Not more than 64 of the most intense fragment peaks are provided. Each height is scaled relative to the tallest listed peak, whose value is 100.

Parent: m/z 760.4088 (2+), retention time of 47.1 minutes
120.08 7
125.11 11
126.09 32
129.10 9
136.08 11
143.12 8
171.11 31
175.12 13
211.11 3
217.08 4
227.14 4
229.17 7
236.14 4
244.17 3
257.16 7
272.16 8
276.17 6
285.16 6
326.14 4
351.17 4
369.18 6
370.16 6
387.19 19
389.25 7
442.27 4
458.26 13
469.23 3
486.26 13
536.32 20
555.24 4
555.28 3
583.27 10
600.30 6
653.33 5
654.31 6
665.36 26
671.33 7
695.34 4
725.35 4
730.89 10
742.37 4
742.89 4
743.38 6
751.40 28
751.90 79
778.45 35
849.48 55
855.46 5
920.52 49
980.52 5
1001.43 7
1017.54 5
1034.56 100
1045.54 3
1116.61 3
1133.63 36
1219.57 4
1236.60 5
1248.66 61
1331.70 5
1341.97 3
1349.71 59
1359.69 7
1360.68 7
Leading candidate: (ac)-KTDVNAAIEFLTR - good
Modifications: acetylation on the N-terminus
Formula: C67H110N18O22
Monoisotopic mass: 1518.8042 Da
Error: -0.8 ppm
Bonds covered: 12 of 12
Precursor neutral mass: 1518.803 Da
Stretches of unproven order: none
Marked peaks:
120.08 7 immonium F
125.11 11 ?
126.09 32 ?
129.10 9 ?
136.08 11 ?
143.12 8 a1
171.11 31 b1
175.12 13 y1
211.11 3 ?
217.08 4 int TD
227.14 4 ?
229.17 7 ?
236.14 4 ?
244.17 3 a2
257.16 7 ?
272.16 8 b2
276.17 6 y2
285.16 6 ?
326.14 4 ?
351.17 4 ?
369.18 6 b3-H2O
370.16 6 b3-NH3
387.19 19 b3
389.25 7 y3
442.27 4 ?
458.26 13 a4
469.23 3 b4-NH3
486.26 13 b4
536.32 20 y4
555.24 4 ?
555.28 3 ?
583.27 10 b5-NH3
600.30 6 b5
653.33 5 b6-H2O
654.31 6 b6-NH3
665.36 26 y5
671.33 7 b6
695.34 4 ?
725.35 4 b7-NH3
730.89 10 ?
742.37 4 b7
742.89 4 ?
743.38 6 ?
751.40 28 parent-H2O++
751.90 79 parent-NH3++
778.45 35 y6
849.48 55 y7
855.46 5 b8
920.52 49 y8
980.52 5 ?
1001.43 7 ?
1017.54 5 y9-NH3
1034.56 100 y9
1045.54 3 ?
1116.61 3 y10-NH3
1133.63 36 y10
1219.57 4 ?
1236.60 5 ?
1248.66 61 y11
1331.70 5 y12-H2O
1341.97 3 ?
1349.71 59 y12
1359.69 7 ?
1360.68 7 ?

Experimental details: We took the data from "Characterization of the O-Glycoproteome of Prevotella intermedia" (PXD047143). Species sampled: Prevotella intermedia ATCC 25611 = DSM 20706. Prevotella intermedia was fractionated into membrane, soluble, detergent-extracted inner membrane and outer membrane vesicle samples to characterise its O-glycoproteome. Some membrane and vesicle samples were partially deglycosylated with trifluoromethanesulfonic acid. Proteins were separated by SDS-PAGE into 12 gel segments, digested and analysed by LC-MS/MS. Recorded for this sample: strain: ATCC 25611. The peptides result from digestion with trypsin. Acquisition instrument: Orbitrap Fusion Lumos.